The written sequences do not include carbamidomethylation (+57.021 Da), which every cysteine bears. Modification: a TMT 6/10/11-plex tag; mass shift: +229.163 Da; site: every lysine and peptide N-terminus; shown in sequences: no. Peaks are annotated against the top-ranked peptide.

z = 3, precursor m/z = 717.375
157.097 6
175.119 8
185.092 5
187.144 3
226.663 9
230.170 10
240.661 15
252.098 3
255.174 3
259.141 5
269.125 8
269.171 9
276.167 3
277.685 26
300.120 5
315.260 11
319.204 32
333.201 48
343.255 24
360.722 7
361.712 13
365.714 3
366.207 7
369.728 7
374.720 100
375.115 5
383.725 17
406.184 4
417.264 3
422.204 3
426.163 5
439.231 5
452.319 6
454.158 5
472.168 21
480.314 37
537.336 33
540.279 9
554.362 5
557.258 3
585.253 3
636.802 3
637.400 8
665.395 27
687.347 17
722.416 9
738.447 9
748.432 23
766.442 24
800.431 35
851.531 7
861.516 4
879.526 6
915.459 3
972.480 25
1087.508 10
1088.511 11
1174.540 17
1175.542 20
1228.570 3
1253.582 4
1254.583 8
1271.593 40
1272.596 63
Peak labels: 175.119 y1, 276.167 y2, 439.231 y3, 540.279 y4, 687.347 y5, 800.431 y6, 915.459 y7, 972.480 y8, 1087.508 y9, 1174.540 y10, 1271.593 y11, 343.255 b1, 480.314 b2, 240.661 b2²⁺, 537.336 b3, 269.171 b3²⁺, 665.395 b4, 333.201 b4²⁺, 766.442 b5, 383.725 b5²⁺, 879.526 b6, 259.141 y2-NH3, 422.204 y3-NH3, 1253.582 y11-H2O, 748.432 b5-H2O, 374.720 b5-H2O²⁺, 861.516 b6-H2O, 315.260 a1, 452.319 a2, 637.400 a4, 738.447 a5, 851.531 a6, 157.097 int PS-CO, 185.092 int PS, 300.120 int PSD, 375.115 int SDGD, 472.168 int PSDGD, 585.253 int PSDGDI, 230.170 intact tag, 1088.511 y9 isotope, 1175.542 y10 isotope
Proposed sequence: IHGQTIPSDGDIFTYTR [0.99]
Elemental formula: C93[13C]4H149N24[15N]O30 | Explained intensity: 74% | Bond coverage: 16 of 16 | Order taken from the database: none

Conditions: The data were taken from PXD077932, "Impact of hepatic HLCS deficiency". Sample organism: Mus musculus. The sample: run type: fraction series; material: liver; genotype: Hlcs floxed; time: 24 h fasted; tmt mix: eGFP-injected control and iCre-injected Hlcs liver knockout; fraction: 3. Proteins were cut into peptides with trypsin. Instrument: Orbitrap Fusion Lumos; fragmentation: HCD.